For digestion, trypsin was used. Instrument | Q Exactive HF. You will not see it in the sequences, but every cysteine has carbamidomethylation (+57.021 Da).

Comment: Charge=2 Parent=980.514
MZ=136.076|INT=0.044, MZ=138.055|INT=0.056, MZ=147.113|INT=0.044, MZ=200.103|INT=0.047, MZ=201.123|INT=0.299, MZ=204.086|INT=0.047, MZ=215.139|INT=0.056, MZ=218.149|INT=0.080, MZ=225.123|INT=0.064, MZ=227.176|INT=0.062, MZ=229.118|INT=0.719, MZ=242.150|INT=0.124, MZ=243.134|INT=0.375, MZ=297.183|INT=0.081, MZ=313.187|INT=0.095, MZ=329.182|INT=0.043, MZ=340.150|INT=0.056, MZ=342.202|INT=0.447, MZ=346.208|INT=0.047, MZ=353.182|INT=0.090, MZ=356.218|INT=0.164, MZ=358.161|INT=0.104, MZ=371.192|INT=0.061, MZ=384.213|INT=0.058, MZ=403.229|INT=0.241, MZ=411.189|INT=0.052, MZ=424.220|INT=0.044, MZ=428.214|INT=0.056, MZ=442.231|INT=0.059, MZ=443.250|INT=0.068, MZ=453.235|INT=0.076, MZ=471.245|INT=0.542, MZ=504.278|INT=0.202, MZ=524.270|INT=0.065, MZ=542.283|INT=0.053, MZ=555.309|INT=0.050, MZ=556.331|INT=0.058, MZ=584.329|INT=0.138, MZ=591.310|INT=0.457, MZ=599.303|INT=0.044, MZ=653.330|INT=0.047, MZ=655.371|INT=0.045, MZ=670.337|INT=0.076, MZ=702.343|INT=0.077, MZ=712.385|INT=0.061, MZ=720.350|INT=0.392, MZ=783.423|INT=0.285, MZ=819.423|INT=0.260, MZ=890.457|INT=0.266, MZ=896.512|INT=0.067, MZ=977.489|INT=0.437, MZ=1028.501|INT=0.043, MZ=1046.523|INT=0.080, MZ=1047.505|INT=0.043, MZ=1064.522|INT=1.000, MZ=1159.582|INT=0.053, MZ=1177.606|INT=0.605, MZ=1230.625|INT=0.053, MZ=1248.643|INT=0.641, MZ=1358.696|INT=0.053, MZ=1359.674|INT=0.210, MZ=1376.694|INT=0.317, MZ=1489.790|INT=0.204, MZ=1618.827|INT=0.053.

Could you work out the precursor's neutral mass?
Using (m/z − 1.00728) × 2, the mass is 1959.013 Da.

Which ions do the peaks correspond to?
y1 +K = 147.113, y2 +A = 218.149, y3 +Q = 346.208, y4 +G = 403.229, y5 +T = 504.278, y6 +S = 591.310, y7 +E = 720.350, y8 +V = 819.423, y9 +A = 890.457, y10 +S = 977.489, y11 +S = 1064.522, y12 +L = 1177.606, y13 +A = 1248.643, y14 +Q = 1376.694, y15 +L = 1489.790, y16 +E = 1618.827, b2 +DL = 229.118, b3 +L = 342.202, b4 +E = 471.245, b5 +L = 584.329, b6 +Q = 712.385, b7 +A = 783.423, b8 +L = 896.512, y3-17 = 329.182, y7-18 = 702.343, y13-18 = 1230.625, y14-18 = 1358.696, y14-17 = 1359.674, b4-18 = 453.235, a2 = 201.123, a4 = 443.250, a5 = 556.331, int(QA) = 200.103, int(LE-28) = 215.139, int(LE-18) = 225.123, int(LL) = 227.176, int(LQ) = 242.150, int(LE) = 243.134, int(LQA) = 313.187, int(ELQ-18) = 353.182, int(LLE) = 356.218, int(ELQ) = 371.192, int(ELQA) = 442.231

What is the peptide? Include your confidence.
DLLELQALSSAVESTGQAK
ID confidence: very high, 99%

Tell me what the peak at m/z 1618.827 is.
The peak at m/z 1618.827 is y16: the last 16 residues (ELQALSSAVESTGQAK), charge 1+.

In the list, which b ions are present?
b2, b3, b4, b5, b6, b7 and b8.

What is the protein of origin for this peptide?
Major vault protein (DPMN_006608, A0A9D4MVN2), residues 695 to 713.